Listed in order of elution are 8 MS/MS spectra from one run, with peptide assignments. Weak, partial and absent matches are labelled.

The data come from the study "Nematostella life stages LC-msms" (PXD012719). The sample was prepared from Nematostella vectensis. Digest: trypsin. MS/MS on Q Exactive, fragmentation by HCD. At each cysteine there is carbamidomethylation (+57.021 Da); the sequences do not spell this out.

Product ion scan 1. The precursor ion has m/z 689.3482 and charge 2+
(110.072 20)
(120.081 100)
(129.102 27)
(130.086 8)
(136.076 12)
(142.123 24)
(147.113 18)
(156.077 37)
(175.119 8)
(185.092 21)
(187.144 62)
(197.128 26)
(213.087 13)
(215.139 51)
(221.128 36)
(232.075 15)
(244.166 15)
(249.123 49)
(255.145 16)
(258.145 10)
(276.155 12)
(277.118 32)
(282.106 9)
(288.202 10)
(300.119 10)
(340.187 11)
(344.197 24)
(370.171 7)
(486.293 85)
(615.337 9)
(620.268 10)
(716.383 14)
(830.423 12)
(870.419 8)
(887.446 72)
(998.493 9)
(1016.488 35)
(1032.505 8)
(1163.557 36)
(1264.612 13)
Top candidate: ITFEGNTEPLEK
Estimated confidence: 0.99
Lower-ranked matches: none close
Precursor mass error: -0.4 ppm | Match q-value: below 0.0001 | Organism: Nematostella vectensis | Order not fixed by the main ion series: P9-L10
Fragment ions:
(110.072 20) [unknown]
(120.081 100) [imm. F]
(129.102 27) [y1-H2O]
(130.086 8) [y1-NH3]
(136.076 12) [unknown]
(142.123 24) [unknown]
(147.113 18) [y1]
(156.077 37) [unknown]
(175.119 8) [unknown]
(185.092 21) [unknown]
(187.144 62) [a2]
(197.128 26) [b2-H2O]
(213.087 13) [unknown]
(215.139 51) [b2]
(221.128 36) [int(TF-CO)]
(232.075 15) [unknown]
(244.166 15) [unknown]
(249.123 49) [int(TF)]
(255.145 16) [unknown]
(258.145 10) [y2-H2O]
(276.155 12) [y2]
(277.118 32) [int(FE)]
(282.106 9) [unknown]
(288.202 10) [unknown]
(300.119 10) [unknown]
(340.187 11) [int(EPL)]
(344.197 24) [b3-H2O]
(370.171 7) [unknown]
(486.293 85) [y4]
(615.337 9) [y5]
(620.268 10) [unknown]
(716.383 14) [y6]
(830.423 12) [y7]
(870.419 8) [y8-NH3]
(887.446 72) [y8]
(998.493 9) [unknown]
(1016.488 35) [y9]
(1032.505 8) [unknown]
(1163.557 36) [y10]
(1264.612 13) [y11]

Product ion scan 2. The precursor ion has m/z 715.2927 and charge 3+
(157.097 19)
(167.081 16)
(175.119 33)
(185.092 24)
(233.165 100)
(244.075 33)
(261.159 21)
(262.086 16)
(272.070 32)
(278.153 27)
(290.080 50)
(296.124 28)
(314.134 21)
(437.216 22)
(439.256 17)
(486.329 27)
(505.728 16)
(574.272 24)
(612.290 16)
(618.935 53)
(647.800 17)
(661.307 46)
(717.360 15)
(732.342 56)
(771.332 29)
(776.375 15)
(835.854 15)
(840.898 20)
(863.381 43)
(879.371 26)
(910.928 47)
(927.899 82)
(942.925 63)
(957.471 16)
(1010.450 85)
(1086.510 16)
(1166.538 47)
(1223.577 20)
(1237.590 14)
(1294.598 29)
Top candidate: ECPSESCGAGVFMASHFDR
Estimated confidence: 0.99
Lower-ranked matches: none close
Precursor mass error: +0.2 ppm | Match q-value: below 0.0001 | Organism: Nematostella vectensis | Order not fixed by the main ion series: E1-C2, S6-C7, G8-A9, G10-V11, F17-D18
Fragment ions:
(157.097 19) [int(GV)]
(167.081 16) [int(PS-H2O)]
(175.119 33) [y1]
(185.092 24) [int(PS)]
(233.165 100) [unknown]
(244.075 33) [unknown]
(261.159 21) [unknown]
(262.086 16) [a2]
(272.070 32) [b2-H2O]
(278.153 27) [unknown]
(290.080 50) [b2]
(296.124 28) [int(PSE-H2O)]
(314.134 21) [int(PSE)]
(437.216 22) [y3]
(439.256 17) [unknown]
(486.329 27) [unknown]
(505.728 16) [y8++]
(574.272 24) [y4]
(612.290 16) [unknown]
(618.935 53) [y17+++]
(647.800 17) [y12++]
(661.307 46) [y5]
(717.360 15) [unknown]
(732.342 56) [y6]
(771.332 29) [y14++]
(776.375 15) [unknown]
(835.854 15) [y15++]
(840.898 20) [unknown]
(863.381 43) [y7]
(879.371 26) [y16++]
(910.928 47) [unknown]
(927.899 82) [y17++]
(942.925 63) [unknown]
(957.471 16) [unknown]
(1010.450 85) [y8]
(1086.510 16) [unknown]
(1166.538 47) [y10]
(1223.577 20) [unknown]
(1237.590 14) [unknown]
(1294.598 29) [y12]

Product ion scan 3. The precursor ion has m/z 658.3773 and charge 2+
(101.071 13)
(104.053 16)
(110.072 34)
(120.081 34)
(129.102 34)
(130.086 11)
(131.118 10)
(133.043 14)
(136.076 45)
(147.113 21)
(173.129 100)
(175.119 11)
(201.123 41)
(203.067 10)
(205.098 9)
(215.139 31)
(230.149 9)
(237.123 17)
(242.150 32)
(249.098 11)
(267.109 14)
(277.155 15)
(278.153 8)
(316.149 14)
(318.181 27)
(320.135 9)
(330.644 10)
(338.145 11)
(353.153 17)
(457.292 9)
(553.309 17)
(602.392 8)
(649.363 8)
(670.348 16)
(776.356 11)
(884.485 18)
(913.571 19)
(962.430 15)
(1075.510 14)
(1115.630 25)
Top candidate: SIDSPTLGVTVVK
Estimated confidence: 0.90
Lower-ranked matches: none close
Precursor mass error: +0.4 ppm | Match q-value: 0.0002 | Organism: Nematostella vectensis | Order not fixed by the main ion series: S1-I2, P5-L7, G8-V12
Fragment ions:
(101.071 13) [unknown]
(104.053 16) [unknown]
(110.072 34) [unknown]
(120.081 34) [unknown]
(129.102 34) [y1-H2O]
(130.086 11) [y1-NH3]
(131.118 10) [unknown]
(133.043 14) [unknown]
(136.076 45) [unknown]
(147.113 21) [y1]
(173.129 100) [a2]
(175.119 11) [unknown]
(201.123 41) [b2]
(203.067 10) [unknown]
(205.098 9) [unknown]
(215.139 31) [unknown]
(230.149 9) [unknown]
(237.123 17) [unknown]
(242.150 32) [unknown]
(249.098 11) [unknown]
(267.109 14) [unknown]
(277.155 15) [unknown]
(278.153 8) [unknown]
(316.149 14) [b3]
(318.181 27) [unknown]
(320.135 9) [unknown]
(330.644 10) [unknown]
(338.145 11) [unknown]
(353.153 17) [unknown]
(457.292 9) [y9++]
(553.309 17) [unknown]
(602.392 8) [y6]
(649.363 8) [unknown]
(670.348 16) [unknown]
(776.356 11) [unknown]
(884.485 18) [unknown]
(913.571 19) [y9]
(962.430 15) [unknown]
(1075.510 14) [unknown]
(1115.630 25) [y11]

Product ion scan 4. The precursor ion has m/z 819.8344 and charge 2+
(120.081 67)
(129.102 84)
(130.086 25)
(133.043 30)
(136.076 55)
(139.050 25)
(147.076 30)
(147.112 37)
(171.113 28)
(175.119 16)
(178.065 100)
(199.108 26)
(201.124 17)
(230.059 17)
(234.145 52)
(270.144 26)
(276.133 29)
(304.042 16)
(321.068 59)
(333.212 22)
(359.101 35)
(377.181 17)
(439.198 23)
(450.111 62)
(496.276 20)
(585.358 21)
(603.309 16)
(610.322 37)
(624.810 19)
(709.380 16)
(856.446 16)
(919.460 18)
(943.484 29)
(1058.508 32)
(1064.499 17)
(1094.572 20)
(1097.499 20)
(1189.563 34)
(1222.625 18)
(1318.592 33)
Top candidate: CCEMDSFVNYVSK
Estimated confidence: 0.99
Lower-ranked matches: none close
Precursor mass error: +1.1 ppm | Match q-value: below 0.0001 | Organism: Nematostella vectensis | Order not fixed by the main ion series: none
Fragment ions:
(120.081 67) [imm. F]
(129.102 84) [y1-H2O]
(130.086 25) [y1-NH3]
(133.043 30) [a1]
(136.076 55) [imm. Y]
(139.050 25) [unknown]
(147.076 30) [unknown]
(147.112 37) [y1]
(171.113 28) [unknown]
(175.119 16) [unknown]
(178.065 100) [unknown]
(199.108 26) [unknown]
(201.124 17) [unknown]
(230.059 17) [unknown]
(234.145 52) [y2]
(270.144 26) [unknown]
(276.133 29) [unknown]
(304.042 16) [unknown]
(321.068 59) [b2]
(333.212 22) [y3]
(359.101 35) [unknown]
(377.181 17) [int(VNY)]
(439.198 23) [unknown]
(450.111 62) [b3]
(496.276 20) [y4]
(585.358 21) [unknown]
(603.309 16) [unknown]
(610.322 37) [y5]
(624.810 19) [unknown]
(709.380 16) [y6]
(856.446 16) [y7]
(919.460 18) [unknown]
(943.484 29) [y8]
(1058.508 32) [y9]
(1064.499 17) [unknown]
(1094.572 20) [unknown]
(1097.499 20) [unknown]
(1189.563 34) [y10]
(1222.625 18) [unknown]
(1318.592 33) [y11]

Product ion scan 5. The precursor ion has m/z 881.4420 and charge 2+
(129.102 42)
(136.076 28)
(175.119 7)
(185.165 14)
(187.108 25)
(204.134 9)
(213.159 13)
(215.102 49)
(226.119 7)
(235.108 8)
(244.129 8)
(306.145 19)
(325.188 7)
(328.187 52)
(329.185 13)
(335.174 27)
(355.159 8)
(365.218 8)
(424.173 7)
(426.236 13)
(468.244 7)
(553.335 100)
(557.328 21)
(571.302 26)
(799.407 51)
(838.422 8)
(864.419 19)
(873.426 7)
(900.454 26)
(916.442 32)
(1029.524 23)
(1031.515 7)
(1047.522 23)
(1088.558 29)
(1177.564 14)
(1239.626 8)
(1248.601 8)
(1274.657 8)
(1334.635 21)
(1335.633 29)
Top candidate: AYAAEQVLGAGFNWHK
Estimated confidence: 0.90
Lower-ranked matches: none close
Precursor mass error: +3.4 ppm | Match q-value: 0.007 | Organism: Nematostella vectensis | Order not fixed by the main ion series: A1-Y2, A4-V7, G9-G11, F12-K16
Fragment ions:
(129.102 42) [y1-H2O]
(136.076 28) [imm. Y]
(175.119 7) [unknown]
(185.165 14) [unknown]
(187.108 25) [unknown]
(204.134 9) [unknown]
(213.159 13) [unknown]
(215.102 49) [unknown]
(226.119 7) [unknown]
(235.108 8) [b2]
(244.129 8) [unknown]
(306.145 19) [b3]
(325.188 7) [unknown]
(328.187 52) [unknown]
(329.185 13) [unknown]
(335.174 27) [unknown]
(355.159 8) [unknown]
(365.218 8) [unknown]
(424.173 7) [unknown]
(426.236 13) [unknown]
(468.244 7) [unknown]
(553.335 100) [unknown]
(557.328 21) [unknown]
(571.302 26) [unknown]
(799.407 51) [unknown]
(838.422 8) [unknown]
(864.419 19) [unknown]
(873.426 7) [unknown]
(900.454 26) [unknown]
(916.442 32) [y8]
(1029.524 23) [y9]
(1031.515 7) [b11]
(1047.522 23) [unknown]
(1088.558 29) [unknown]
(1177.564 14) [unknown]
(1239.626 8) [y11-NH3]
(1248.601 8) [unknown]
(1274.657 8) [unknown]
(1334.635 21) [unknown]
(1335.633 29) [unknown]

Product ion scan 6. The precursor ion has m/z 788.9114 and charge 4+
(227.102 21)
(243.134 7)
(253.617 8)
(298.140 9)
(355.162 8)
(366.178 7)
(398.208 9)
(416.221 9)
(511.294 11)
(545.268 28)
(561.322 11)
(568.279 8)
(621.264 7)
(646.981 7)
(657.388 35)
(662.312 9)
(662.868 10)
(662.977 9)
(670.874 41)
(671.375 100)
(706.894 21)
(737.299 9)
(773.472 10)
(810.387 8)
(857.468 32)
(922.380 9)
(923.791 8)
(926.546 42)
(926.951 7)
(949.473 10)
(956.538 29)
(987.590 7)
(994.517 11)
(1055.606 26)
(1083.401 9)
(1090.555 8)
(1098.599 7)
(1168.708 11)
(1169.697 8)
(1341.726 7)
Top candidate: TAVIDHISHDVSDLDQHTLVVAEPSNVIK
Estimated confidence: 0.60
Lower-ranked matches: none close
Fragment ions:
(227.102 21) [unknown]
(243.134 7) [unknown]
(253.617 8) [unknown]
(298.140 9) [int(AEP)]
(355.162 8) [unknown]
(366.178 7) [int(IDH)]
(398.208 9) [unknown]
(416.221 9) [unknown]
(511.294 11) [unknown]
(545.268 28) [b10++]
(561.322 11) [unknown]
(568.279 8) [unknown]
(621.264 7) [unknown]
(646.981 7) [unknown]
(657.388 35) [y6]
(662.312 9) [b18+++]
(662.868 10) [unknown]
(662.977 9) [unknown]
(670.874 41) [unknown]
(671.375 100) [unknown]
(706.894 21) [unknown]
(737.299 9) [unknown]
(773.472 10) [unknown]
(810.387 8) [unknown]
(857.468 32) [y8]
(922.380 9) [unknown]
(923.791 8) [unknown]
(926.546 42) [unknown]
(926.951 7) [unknown]
(949.473 10) [unknown]
(956.538 29) [y9]
(987.590 7) [unknown]
(994.517 11) [unknown]
(1055.606 26) [y10]
(1083.401 9) [unknown]
(1090.555 8) [unknown]
(1098.599 7) [unknown]
(1168.708 11) [unknown]
(1169.697 8) [unknown]
(1341.726 7) [unknown]

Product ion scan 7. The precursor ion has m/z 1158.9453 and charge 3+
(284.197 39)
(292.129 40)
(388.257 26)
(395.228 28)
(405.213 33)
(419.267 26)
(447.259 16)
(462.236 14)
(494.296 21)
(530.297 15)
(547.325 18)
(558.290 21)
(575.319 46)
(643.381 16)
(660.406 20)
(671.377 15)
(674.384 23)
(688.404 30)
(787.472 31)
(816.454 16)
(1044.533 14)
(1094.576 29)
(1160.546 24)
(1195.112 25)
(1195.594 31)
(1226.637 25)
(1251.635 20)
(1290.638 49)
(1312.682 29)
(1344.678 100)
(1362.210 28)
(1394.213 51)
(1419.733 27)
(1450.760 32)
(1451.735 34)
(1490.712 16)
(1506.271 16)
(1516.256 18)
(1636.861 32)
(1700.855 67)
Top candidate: LGLYQLVGEISDVGTTKPIAEPTEM(ox)LWEAGIK
Estimated confidence: 0.90
Lower-ranked matches: none close
Precursor mass error: +3.9 ppm | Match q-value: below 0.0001 | Order not fixed by the main ion series: L1-L3, G8-E9, S11-V13, G14-K17, P18-I19, A20-E21, P22-M25, L26-E28, A29-K32
Fragment ions:
(284.197 39) [b3]
(292.129 40) [int(YQ)]
(388.257 26) [y4]
(395.228 28) [unknown]
(405.213 33) [int(LYQ)]
(419.267 26) [a4]
(447.259 16) [b4]
(462.236 14) [int(GLYQ)]
(494.296 21) [unknown]
(530.297 15) [unknown]
(547.325 18) [a5]
(558.290 21) [b5-NH3]
(575.319 46) [b5]
(643.381 16) [unknown]
(660.406 20) [a6]
(671.377 15) [b6-NH3]
(674.384 23) [unknown]
(688.404 30) [b6]
(787.472 31) [b7]
(816.454 16) [y7]
(1044.533 14) [y19++]
(1094.576 29) [unknown]
(1160.546 24) [unknown]
(1195.112 25) [y22++]
(1195.594 31) [unknown]
(1226.637 25) [y11-CH4SO]
(1251.635 20) [y23++]
(1290.638 49) [y11]
(1312.682 29) [y25-CH4SO++]
(1344.678 100) [y25++]
(1362.210 28) [y26-CH4SO++]
(1394.213 51) [y26++]
(1419.733 27) [unknown]
(1450.760 32) [y27++]
(1451.735 34) [unknown]
(1490.712 16) [y13]
(1506.271 16) [y28-NH3++]
(1516.256 18) [unknown]
(1636.861 32) [y15-CH4SO]
(1700.855 67) [y15]

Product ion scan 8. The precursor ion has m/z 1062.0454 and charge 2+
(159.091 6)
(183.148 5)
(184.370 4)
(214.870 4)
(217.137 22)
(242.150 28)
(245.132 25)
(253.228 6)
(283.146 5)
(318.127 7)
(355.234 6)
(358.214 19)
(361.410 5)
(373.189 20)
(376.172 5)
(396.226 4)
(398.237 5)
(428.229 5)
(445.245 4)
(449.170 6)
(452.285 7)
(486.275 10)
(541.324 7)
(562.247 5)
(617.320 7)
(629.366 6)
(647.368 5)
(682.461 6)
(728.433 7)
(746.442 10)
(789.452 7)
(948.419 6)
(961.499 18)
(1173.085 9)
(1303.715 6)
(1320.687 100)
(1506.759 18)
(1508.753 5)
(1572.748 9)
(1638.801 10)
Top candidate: MLLQMWPYVGDMAVDILK
Estimated confidence: 0.90
Lower-ranked matches: none close
Precursor mass error: +4.6 ppm | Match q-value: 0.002 | Organism: Nematostella vectensis | Order not fixed by the main ion series: M1-L2, P7-V9, G10-D11, M12-K18
Fragment ions:
(159.091 6) [imm. W]
(183.148 5) [unknown]
(184.370 4) [unknown]
(214.870 4) [unknown]
(217.137 22) [a2]
(242.150 28) [int(LQ)]
(245.132 25) [b2]
(253.228 6) [unknown]
(283.146 5) [unknown]
(318.127 7) [int(MW)]
(355.234 6) [int(LLQ)]
(358.214 19) [b3]
(361.410 5) [unknown]
(373.189 20) [int(LQM)]
(376.172 5) [unknown]
(396.226 4) [unknown]
(398.237 5) [unknown]
(428.229 5) [unknown]
(445.245 4) [unknown]
(449.170 6) [unknown]
(452.285 7) [unknown]
(486.275 10) [b4]
(541.324 7) [unknown]
(562.247 5) [unknown]
(617.320 7) [b5]
(629.366 6) [unknown]
(647.368 5) [unknown]
(682.461 6) [unknown]
(728.433 7) [unknown]
(746.442 10) [unknown]
(789.452 7) [y7]
(948.419 6) [unknown]
(961.499 18) [y9]
(1173.085 9) [unknown]
(1303.715 6) [unknown]
(1320.687 100) [y12]
(1506.759 18) [y13]
(1508.753 5) [unknown]
(1572.748 9) [unknown]
(1638.801 10) [unknown]